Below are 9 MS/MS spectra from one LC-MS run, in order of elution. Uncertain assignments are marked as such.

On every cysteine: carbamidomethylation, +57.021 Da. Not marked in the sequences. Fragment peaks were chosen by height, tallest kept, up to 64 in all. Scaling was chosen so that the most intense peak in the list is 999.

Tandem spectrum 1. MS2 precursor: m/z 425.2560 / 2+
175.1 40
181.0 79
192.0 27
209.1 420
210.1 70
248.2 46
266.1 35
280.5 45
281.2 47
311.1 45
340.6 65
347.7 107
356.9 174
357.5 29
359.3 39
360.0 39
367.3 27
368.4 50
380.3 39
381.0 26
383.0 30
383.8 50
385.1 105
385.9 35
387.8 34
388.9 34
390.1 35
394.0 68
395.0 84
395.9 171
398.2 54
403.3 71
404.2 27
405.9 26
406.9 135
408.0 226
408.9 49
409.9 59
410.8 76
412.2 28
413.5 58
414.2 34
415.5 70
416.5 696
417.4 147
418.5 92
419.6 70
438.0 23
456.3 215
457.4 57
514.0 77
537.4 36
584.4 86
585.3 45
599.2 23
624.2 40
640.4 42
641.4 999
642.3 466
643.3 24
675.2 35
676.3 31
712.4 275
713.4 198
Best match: HAGKAPLR
How sure: secure, 99%
Error: -0.7 ppm; Species: Mus musculus; Precursor neutral mass: 848.497 Da
Peaks accounted for: y1 175.1; a2 181.0; b2 209.1; b3-H2O 248.2; b3 266.1; y7(2+) 356.9; y3 385.1; y3 iso1 385.9; parent-H2O(2+) 416.5; y4 456.3; y4 iso1 457.4; y5 584.4; y6 641.4; y6 iso1 642.3; y7 712.4

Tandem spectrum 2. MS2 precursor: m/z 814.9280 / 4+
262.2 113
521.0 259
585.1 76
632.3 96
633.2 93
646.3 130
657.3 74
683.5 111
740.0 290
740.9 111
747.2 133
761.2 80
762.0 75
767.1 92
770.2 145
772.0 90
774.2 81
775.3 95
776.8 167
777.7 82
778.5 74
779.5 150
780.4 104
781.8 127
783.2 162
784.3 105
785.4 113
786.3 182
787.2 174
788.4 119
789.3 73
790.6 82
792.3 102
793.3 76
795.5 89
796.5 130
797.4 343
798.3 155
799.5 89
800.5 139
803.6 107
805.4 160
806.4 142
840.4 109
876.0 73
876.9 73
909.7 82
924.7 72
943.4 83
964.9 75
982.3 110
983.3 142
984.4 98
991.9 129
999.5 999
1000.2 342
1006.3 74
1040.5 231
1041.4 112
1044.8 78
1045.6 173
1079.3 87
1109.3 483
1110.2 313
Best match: KRPEVTEPEEVASEEKLHKPPVDVGVDSR
How sure: probable, 90%
Error: +2.9 ppm; Species: Mus musculus; Precursor neutral mass: 3255.683 Da
Peaks accounted for: y2 262.2; y10(2+) 521.0; y11(2+) 585.1; y6 632.3; b19(3+) 740.0; y7 747.2; y14(2+) or y21(3+) 774.2; b7 840.4; b23(3+) 876.0; y9 943.4; y18(2+) 982.3; b27(3+) 999.5; y10 1040.5; y10 iso1 1041.4; b19(2+) 1109.3

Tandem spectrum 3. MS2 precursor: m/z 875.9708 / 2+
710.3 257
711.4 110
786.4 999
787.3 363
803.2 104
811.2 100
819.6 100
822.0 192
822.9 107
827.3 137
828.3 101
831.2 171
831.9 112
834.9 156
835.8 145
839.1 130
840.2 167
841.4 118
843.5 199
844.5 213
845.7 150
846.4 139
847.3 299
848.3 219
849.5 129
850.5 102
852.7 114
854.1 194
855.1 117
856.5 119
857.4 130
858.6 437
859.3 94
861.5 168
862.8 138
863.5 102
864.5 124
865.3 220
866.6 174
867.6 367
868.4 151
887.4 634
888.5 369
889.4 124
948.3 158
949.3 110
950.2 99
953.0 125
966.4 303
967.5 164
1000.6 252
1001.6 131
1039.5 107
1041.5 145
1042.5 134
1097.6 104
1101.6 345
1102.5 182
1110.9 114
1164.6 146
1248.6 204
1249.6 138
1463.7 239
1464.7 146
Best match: GGKVLQEDTLPDLHTK
How sure: probable, 90%
Error: +0.5 ppm; Species: Mus musculus; Precursor neutral mass: 1749.927 Da
Peaks accounted for: y6 710.3; y6 iso1 711.4; b8 827.3; y9 1039.5; b10 1041.5

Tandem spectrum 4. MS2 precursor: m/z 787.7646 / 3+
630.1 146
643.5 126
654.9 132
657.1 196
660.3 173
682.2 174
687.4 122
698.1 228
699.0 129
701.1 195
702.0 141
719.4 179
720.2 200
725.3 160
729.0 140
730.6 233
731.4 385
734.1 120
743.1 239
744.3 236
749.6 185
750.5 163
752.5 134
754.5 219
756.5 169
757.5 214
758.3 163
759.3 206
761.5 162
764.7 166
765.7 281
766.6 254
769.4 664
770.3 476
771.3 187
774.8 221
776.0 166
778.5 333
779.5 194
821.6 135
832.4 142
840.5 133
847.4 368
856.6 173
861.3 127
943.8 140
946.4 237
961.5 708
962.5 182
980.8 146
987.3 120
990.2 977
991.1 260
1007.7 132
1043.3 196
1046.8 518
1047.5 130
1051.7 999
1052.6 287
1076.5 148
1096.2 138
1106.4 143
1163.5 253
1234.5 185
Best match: GLVLGPIHKNQKDEINETDLK
How sure: secure, 99%
Error: +0.8 ppm; Species: Mus musculus; Precursor neutral mass: 2360.272 Da
Peaks accounted for: b12(2+) 643.5; b13(2+) 701.1; y6 719.4; y19(3+) 731.4; b14(2+) 765.7; y7 832.4; y14(2+) 856.6; b17(2+) 943.8; y8 or y16(2+) 961.5; y17(2+) 990.2; y18(2+) 1046.8; b19(2+) 1051.7; y9 1076.5; y19(2+) 1096.2

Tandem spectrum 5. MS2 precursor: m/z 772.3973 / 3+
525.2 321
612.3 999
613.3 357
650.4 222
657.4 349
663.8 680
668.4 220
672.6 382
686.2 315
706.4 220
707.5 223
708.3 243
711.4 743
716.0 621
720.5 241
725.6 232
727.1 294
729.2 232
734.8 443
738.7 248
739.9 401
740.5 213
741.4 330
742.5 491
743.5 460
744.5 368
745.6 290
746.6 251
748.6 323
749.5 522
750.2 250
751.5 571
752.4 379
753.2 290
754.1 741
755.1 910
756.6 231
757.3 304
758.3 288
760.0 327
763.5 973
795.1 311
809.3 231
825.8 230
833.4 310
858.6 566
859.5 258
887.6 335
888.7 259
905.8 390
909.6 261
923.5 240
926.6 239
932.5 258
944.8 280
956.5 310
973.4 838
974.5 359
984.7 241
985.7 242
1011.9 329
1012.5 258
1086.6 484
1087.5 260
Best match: SGSLCPSVPSNSVSQLQKANVR
How sure: probable, 90%
Error: +0.1 ppm; Species: Mus musculus; Precursor neutral mass: 2314.170 Da
Peaks accounted for: y12(2+) 672.6; y13(2+) 716.0; y8 956.5; b11 or y20(2+) 1086.6

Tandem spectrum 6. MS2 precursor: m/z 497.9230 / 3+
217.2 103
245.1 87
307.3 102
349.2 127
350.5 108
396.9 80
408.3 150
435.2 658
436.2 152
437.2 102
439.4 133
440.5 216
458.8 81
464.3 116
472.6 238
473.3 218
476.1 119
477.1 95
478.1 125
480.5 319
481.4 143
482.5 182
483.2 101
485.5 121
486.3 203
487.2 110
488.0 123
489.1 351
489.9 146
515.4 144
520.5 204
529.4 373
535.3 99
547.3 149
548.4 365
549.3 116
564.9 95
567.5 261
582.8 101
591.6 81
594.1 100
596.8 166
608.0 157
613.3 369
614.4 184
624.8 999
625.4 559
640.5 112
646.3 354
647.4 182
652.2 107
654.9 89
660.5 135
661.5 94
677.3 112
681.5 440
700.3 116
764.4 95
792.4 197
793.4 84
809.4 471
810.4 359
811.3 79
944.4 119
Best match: NDRNLSDEIFLR
How sure: probable, 90%
Error: -0.4 ppm; Species: Mus musculus; Precursor neutral mass: 1490.747 Da
Peaks accounted for: b5(2+) 307.3; y6(2+) 396.9; b7(2+) 408.3; y3 435.2; y3 iso1 436.2; y7(2+) 440.5; b8(2+) 472.6; b4-NH3 483.2; b9(2+) 529.4; y4 548.4; y4 iso1 549.3; b5 613.3; b5 iso1 614.4; y5 677.3; b6 700.3; y6 792.4; y6 iso1 793.4; b8 944.4

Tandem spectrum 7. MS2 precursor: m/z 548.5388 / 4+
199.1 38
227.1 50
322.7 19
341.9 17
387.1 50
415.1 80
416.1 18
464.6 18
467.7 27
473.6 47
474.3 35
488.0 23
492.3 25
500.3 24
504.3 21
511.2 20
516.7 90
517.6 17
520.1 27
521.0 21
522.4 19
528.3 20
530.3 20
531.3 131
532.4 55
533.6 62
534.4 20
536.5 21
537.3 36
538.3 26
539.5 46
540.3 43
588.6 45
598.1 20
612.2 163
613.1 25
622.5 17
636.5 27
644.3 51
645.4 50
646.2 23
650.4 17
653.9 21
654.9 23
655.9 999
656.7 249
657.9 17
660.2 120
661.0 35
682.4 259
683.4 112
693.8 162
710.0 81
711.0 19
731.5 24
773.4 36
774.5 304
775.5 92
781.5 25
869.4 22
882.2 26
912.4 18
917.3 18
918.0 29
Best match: [+42.0106]-RCTGQAGPQLRALAGPGWPR
How sure: uncertain, 60%
Precursor neutral mass: 2190.126 Da
Peaks accounted for: b1 199.1; y5 612.2; y5 iso1 613.1; y13(2+) 710.0; b7 773.4

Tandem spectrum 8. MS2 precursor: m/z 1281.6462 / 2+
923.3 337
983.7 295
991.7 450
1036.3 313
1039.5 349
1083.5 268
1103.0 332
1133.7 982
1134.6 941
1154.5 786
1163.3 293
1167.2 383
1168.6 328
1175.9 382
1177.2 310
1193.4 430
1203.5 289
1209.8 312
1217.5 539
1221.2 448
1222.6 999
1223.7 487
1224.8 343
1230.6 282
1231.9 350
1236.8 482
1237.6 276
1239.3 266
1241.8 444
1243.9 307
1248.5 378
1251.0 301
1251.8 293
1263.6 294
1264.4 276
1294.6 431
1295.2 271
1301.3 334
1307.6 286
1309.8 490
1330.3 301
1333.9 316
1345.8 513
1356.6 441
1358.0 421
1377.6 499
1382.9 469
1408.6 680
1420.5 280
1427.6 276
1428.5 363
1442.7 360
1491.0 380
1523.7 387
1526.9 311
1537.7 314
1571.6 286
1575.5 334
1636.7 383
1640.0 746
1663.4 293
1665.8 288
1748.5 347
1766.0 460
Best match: VNVVEQEKIDKLMIEMDGTENK
How sure: probable, 90%
Error: +2.4 ppm; Precursor neutral mass: 2561.278 Da
Peaks accounted for: y8 923.3; y9 1036.3; b9 1039.5; b10 1154.5; y11-NH3 1263.6; y11-NH3 iso1 1264.4; y12 1408.6; y13 1523.7; y14 1636.7; b14 1640.0

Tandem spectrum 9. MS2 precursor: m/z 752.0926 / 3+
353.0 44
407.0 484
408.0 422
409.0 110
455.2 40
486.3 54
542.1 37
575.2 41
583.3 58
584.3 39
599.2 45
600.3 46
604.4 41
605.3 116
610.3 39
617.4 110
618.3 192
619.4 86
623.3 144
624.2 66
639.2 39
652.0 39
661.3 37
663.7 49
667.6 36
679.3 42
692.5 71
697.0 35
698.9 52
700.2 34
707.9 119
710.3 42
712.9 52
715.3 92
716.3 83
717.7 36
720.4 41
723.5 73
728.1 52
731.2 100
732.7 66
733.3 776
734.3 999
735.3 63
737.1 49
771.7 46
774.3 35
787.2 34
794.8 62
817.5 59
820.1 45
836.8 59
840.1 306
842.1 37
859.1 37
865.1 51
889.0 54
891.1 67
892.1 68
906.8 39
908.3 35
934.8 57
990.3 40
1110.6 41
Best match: MAGEADGRFKGLLVPILLPEK
How sure: uncertain, 55%
Precursor neutral mass: 2253.256 Da
Peaks accounted for: y4 486.3; b6 575.2; b12(2+) 617.4; b14(2+) 723.5; y13(2+) 734.3; y15(2+) 840.1

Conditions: Sample: Mus musculus. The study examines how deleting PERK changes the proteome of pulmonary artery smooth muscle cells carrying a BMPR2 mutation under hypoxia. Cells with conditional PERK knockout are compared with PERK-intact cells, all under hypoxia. The sample: material: pulmonary artery smooth muscle cells; genotype: BMPR2 mutant, PERK conditional knockout; treatment: hypoxia. Proteins were subjected to digestion with trypsin. The experiment used Orbitrap Fusion ETD as its mass spectrometer. Expect fragment mass errors of up to 0.5 m/z.